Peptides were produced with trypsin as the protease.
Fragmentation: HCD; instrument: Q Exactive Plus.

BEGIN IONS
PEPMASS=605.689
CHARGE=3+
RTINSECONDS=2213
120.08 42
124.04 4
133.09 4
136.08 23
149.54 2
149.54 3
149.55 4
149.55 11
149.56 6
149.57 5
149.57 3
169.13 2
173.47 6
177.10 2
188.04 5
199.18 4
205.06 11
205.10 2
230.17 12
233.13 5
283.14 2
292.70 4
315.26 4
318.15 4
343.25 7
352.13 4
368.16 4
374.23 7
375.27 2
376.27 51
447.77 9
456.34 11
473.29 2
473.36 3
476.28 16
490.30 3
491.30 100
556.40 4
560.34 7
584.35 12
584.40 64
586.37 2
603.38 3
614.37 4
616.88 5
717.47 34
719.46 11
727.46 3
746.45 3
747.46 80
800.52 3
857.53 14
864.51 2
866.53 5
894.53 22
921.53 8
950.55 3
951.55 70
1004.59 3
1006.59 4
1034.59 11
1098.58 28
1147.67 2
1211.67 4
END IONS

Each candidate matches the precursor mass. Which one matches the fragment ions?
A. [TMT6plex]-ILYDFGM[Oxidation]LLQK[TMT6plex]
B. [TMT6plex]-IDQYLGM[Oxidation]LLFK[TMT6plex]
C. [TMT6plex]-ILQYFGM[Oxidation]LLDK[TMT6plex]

Choose C, [TMT6plex]-ILQYFGM[Oxidation]LLDK[TMT6plex]. b and y ion matches: 3 for A, 2 for B and 13 for C.

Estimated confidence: high
Annotation: 376.27 is y1; 491.30 is y2; 717.47 is y4; 864.51 is y5; 921.53 is y6; 343.25 is b1; 456.34 is b2; 584.40 is b3; 747.46 is b4; 894.53 is b5; 951.55 is b6; 1098.58 is b7; 1211.67 is b8; 473.29 is y2-H2O; 586.37 is y3-H2O; 857.53 is y6-CH4SO; 1004.59 is y7-CH4SO; 1034.59 is b7-CH4SO; 1147.67 is b8-CH4SO; 315.26 is a1; 556.40 is a3; 719.46 is a4; 866.53 is a5; 584.35 is precursor-CH4SO³⁺; 177.10 is int(FG-CO); 205.06 is int(GM[Oxidation]); 205.10 is int(FG); 318.15 is int(GM[Oxidation]L); 352.13 is int(FGM[Oxidation]); 368.16 is int(YFG); 120.08 is F immonium; 136.08 is Y immonium; 230.17 is intact tag